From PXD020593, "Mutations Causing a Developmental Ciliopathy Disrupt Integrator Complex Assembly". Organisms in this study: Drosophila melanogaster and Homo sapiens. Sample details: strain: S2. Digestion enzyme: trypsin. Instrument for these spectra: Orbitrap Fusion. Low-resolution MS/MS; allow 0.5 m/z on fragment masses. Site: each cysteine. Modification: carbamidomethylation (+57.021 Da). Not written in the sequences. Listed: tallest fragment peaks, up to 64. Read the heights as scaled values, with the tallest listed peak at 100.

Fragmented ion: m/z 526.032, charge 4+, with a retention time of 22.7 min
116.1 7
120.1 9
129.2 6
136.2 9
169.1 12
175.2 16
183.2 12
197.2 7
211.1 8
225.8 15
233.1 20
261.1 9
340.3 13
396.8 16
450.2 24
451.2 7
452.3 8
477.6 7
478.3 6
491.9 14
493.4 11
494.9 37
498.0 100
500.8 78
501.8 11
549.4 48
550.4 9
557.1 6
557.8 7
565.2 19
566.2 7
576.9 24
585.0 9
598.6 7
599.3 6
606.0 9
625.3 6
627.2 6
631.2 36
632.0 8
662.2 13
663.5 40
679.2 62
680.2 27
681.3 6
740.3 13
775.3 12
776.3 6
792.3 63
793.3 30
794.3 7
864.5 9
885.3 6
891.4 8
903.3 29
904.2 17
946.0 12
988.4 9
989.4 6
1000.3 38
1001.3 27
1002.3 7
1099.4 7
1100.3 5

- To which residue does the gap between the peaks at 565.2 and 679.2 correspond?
  They sit 114.0 apart, and that matches asparagine (N) (residue mass 114.0).

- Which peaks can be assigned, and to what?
  175.2 = y1, 450.2 = y3, 225.8 = y3^2, 565.2 = y4, 679.2 = y5, 340.3 = y5^2, 792.3 = y6, 396.8 = y6^2, 891.4 = y7, 988.4 = y8, 494.9 = y8^2, 864.5 = y14^2, 576.9 = y14^3, 946.0 = y15^2, 631.2 = y15^3, 663.5 = y16^3, 211.1 = b2, 740.3 = b6, 557.1 = b9^2, 606.0 = b10^2, 662.2 = y5-17, 775.3 = y6-17, 625.3 = b5-18, 120.1 = Imm-F, 451.2 = y3 isotope, 566.2 = y4 isotope, 680.2 = y5 isotope, 776.3 = y6-17 isotope, 793.3 = y6 isotope, 989.4 = y8 isotope

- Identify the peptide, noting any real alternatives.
  LPYIRPEEDPVLNDFKR
Est. probability: 99%